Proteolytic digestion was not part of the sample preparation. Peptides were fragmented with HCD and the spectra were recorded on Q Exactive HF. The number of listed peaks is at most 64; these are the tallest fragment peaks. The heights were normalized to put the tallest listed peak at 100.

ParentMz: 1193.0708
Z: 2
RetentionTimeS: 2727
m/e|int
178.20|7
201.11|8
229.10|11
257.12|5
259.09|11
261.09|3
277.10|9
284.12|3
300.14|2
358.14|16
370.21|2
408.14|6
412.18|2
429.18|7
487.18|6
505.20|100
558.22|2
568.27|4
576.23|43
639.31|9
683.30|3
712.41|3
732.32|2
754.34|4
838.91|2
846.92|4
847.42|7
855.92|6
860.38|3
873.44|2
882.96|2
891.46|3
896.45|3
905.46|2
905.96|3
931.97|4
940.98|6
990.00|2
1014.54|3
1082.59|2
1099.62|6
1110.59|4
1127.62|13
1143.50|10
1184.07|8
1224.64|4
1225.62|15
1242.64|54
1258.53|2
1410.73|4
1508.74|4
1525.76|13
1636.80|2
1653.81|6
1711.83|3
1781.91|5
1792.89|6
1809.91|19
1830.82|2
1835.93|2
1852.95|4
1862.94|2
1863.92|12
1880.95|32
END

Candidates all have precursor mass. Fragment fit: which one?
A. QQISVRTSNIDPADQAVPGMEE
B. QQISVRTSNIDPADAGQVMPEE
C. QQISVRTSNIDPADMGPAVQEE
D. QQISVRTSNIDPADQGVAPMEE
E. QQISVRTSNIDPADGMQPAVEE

Answer: D, QQISVRTSNIDPADQGVAPMEE.

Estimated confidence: secure, 99%
Peak assignments:
201.11: PM-CO internal
229.10: PM internal
257.12: b2
259.09: y2-H2O
261.09: ME internal
277.10: y2
284.12: DPA internal
300.14: APM internal
358.14: PME internal
370.21: b3
408.14: y3
412.18: PADQ internal
429.18: APME internal
487.18: y4-H2O
505.20: y4
558.22: y5-H2O
568.27: PADQGV internal
576.23: y5
712.41: b6
732.32: y7
846.92: b16-H2O++
847.42: b16-NH3++
855.92: b16++
860.38: y8
896.45: b17-H2O++
905.46: b17++
905.96: b17++ M+1
931.97: b18-H2O++
940.98: b18++
1014.54: b9
1099.62: a10
1110.59: b10-NH3
1127.62: b10
1143.50: y11
1184.07: p-H2O++
1224.64: b11-H2O
1225.62: b11-NH3
1242.64: b11
1258.53: y12
1410.73: b13
1508.74: b14-NH3
1525.76: b14
1636.80: b15-NH3
1653.81: b15
1781.91: a17
1792.89: b17-NH3
1809.91: b17
1852.95: a18
1862.94: b18-H2O
1863.92: b18-NH3
1880.95: b18